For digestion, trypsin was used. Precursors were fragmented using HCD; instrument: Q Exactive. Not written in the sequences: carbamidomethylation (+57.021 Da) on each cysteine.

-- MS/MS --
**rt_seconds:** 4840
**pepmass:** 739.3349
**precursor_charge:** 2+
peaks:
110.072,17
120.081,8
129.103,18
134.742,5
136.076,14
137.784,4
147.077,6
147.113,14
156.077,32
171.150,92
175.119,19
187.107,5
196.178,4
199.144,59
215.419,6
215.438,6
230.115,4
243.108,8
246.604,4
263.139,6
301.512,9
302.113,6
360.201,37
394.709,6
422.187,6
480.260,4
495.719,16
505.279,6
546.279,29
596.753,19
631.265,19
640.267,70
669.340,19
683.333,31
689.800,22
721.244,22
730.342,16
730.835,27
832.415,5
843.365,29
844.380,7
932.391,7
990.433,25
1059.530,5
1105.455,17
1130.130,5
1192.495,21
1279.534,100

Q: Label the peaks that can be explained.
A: immonium H = 110.072, immonium F = 120.081, a2 = 171.150, y1 = 175.119, int. VS = 187.107, b2 = 199.144, y3 = 360.201, y6^2 = 422.187, y7^2 = 495.719, y4 = 546.279, y9^2 = 596.753, y10-H2O^2 = 631.265, y10^2 = 640.267, y5 = 683.333, y11^2 = 689.800, precursor-H2O^2 = 730.342, y6 = 843.365, b8 = 932.391, y7 = 990.433, y8 = 1105.455, y9 = 1192.495, y10 = 1279.534

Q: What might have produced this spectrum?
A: VVSSDFCHWGQR 0.99

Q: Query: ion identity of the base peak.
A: m/z 1279.534 is due to y10, that is, the last 10 residues (SSDFCHWGQR), charge 1+.

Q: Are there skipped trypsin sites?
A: The peptide contains none.

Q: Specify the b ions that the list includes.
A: b2 and b8.

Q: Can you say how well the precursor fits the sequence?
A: theoretical_mz=739.3357; error=-1.1 ppm.